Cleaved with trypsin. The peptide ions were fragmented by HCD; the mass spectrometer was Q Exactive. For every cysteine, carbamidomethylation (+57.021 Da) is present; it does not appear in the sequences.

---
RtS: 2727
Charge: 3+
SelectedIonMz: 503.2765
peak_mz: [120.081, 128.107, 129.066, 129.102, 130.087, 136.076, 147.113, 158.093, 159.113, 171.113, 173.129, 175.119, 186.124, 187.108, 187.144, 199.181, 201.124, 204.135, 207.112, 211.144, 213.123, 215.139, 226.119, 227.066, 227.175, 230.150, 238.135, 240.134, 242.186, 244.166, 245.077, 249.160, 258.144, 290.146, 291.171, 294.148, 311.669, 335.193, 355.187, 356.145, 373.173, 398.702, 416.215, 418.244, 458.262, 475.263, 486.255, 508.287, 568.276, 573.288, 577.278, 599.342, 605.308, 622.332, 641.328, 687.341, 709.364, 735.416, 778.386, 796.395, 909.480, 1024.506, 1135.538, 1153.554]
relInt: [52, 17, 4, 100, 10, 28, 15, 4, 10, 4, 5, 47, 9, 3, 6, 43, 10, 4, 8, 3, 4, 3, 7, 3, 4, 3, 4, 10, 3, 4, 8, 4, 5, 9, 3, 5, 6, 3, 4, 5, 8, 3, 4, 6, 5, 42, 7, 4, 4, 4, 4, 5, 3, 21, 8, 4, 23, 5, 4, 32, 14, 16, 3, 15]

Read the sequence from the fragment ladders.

Precursor at m/z 503.2765 and 3+, hence neutral mass 1506.808 Da.

Series: y; read from: C-terminus; start: water plus a proton (19.018):
y1 175.119: +156.101 = R
y2 290.146: +115.027 = D
y3 418.244: +128.098 = K
y4 475.263: +57.019 = G
y5 622.332: +147.069 = F
y6 709.364: +87.032 = S
y7 796.395: +87.031 = S
y8 909.480: +113.085 = L/I
y9 1024.506: +115.026 = D
y10 1153.554: +129.048 = E
Delta (MH+ - last y): 354.26 = a gap that this step does not resolve

Reading from the N-terminal end, the b series starts at a proton (1.007):
b2 227.175: +226.168 = maybe L/I + L/I
b? 599.342: +372.167 = maybe W + W

The complement of y 1153.554 lies 128.09 from b 227.175: K

What the steps support is <226.168>KEDLSSFGKDR; they leave the rest open. I and L are not distinguished.

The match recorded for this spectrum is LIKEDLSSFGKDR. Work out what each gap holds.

LI weighs 226.168, for the gap of 226.168.
Its calculated mass is 1506.804 Da, and the precursor gives 1506.808.

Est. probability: 99%
Explained peaks: 120.081 immonium F, 158.093 y1-NH3, 173.129 LS-CO internal, 175.119 y1, 186.124 GK internal, 199.181 a2, 201.124 LS internal, 227.066 ED-H2O internal, 227.175 b2, 230.150 KE-CO internal, 238.135 y4++, 240.134 KE-H2O internal, 242.186 IK internal, 245.077 ED internal, 258.144 KE internal, 290.146 y2, 291.171 b5-H2O++, 311.669 y5++, 355.187 y6++, 373.173 KED internal, 398.702 y7++, 418.244 y3, 475.263 y4, 486.255 IKED internal, 568.276 y10-H2O++, 577.278 y10++, 599.342 b5, 605.308 y5-NH3, 622.332 y5, 641.328 y11++, 709.364 y6, 778.386 y7-H2O, 796.395 y7, 909.480 y8, 1024.506 y9, 1135.538 y10-H2O, 1153.554 y10